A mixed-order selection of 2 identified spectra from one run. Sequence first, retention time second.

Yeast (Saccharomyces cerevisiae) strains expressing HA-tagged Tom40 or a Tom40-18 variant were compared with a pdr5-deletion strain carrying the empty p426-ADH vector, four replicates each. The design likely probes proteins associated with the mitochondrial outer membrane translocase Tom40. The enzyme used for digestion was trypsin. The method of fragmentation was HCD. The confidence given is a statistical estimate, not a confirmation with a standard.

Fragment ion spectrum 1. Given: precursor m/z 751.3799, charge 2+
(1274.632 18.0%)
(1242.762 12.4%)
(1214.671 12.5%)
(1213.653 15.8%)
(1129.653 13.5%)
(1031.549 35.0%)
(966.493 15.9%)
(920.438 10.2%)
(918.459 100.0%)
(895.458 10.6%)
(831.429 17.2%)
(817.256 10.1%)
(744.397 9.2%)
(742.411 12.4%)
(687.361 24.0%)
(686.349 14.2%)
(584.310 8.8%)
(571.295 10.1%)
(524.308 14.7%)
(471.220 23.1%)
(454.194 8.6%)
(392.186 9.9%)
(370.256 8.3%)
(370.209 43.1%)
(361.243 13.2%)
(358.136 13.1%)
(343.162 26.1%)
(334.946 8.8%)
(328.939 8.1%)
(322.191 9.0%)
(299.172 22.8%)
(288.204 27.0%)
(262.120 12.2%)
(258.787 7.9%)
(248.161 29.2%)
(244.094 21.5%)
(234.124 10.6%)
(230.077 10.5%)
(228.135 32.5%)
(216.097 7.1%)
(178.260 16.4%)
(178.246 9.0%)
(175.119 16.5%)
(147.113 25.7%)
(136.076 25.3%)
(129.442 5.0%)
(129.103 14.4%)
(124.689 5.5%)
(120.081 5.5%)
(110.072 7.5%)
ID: LNDQISSGYYITK
Estimated confidence: 99%
Peak annotations: y1-H2O+ = 129.103 | imm(Y) = 136.076 | y1+ = 147.113 | internal DQ-CO = 216.097 | b2+ = 228.135 | internal ND = 230.077 | internal DQ = 244.094 | y2+ = 248.161 | b3+ = 343.162 | internal NDQ = 358.136 | y3+ = 361.243 | b4-NH3+ = 454.194 | b4+ = 471.220 | y4+ = 524.308 | y10-H2O++ = 571.295 | b5+ = 584.310 | y6+ = 744.397 | y7+ = 831.429 | y8+ = 918.459 | y9+ = 1031.549 | y11+ = 1274.632
RT (min): 75.9

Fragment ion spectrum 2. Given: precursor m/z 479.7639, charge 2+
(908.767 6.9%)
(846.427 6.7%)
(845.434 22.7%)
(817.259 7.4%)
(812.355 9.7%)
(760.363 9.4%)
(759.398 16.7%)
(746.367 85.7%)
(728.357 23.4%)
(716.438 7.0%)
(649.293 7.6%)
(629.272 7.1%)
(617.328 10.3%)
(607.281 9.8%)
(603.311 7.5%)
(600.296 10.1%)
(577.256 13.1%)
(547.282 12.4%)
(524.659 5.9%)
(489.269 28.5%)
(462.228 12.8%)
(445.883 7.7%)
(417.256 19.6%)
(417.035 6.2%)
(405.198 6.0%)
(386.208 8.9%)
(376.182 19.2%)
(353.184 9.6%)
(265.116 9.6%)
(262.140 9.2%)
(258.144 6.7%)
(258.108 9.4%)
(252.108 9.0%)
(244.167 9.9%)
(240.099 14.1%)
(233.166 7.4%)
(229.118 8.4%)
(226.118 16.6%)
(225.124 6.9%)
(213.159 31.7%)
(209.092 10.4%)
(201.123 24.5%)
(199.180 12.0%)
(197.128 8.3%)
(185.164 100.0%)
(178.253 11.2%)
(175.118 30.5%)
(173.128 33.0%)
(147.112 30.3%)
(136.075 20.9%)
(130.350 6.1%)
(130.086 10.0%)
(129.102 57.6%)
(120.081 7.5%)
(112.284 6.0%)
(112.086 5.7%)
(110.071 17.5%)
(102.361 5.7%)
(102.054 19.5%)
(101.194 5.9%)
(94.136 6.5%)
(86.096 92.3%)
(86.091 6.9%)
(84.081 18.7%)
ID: LVEQLNDK
Estimated confidence: 99%
Peak annotations: imm(K-NH3) = 84.081 | imm(L/I) = 86.096 | imm(E) = 102.054 | y1-H2O+ = 129.102 | y1-NH3+ = 130.086 | y1+ = 147.112 | a2+ = 185.164 | internal VE-CO = 201.123 | b2+ = 213.159 | internal VE = 229.118 | internal EQ-H2O = 240.099 | internal EQ = 258.108 | y2+ = 262.140 | y3+ = 376.182 | y4+ = 489.269 | y5-NH3+ = 600.296 | y5+ = 617.328 | y6-H2O+ = 728.357 | y6+ = 746.367 | y7+ = 845.434
RT (min): 55.8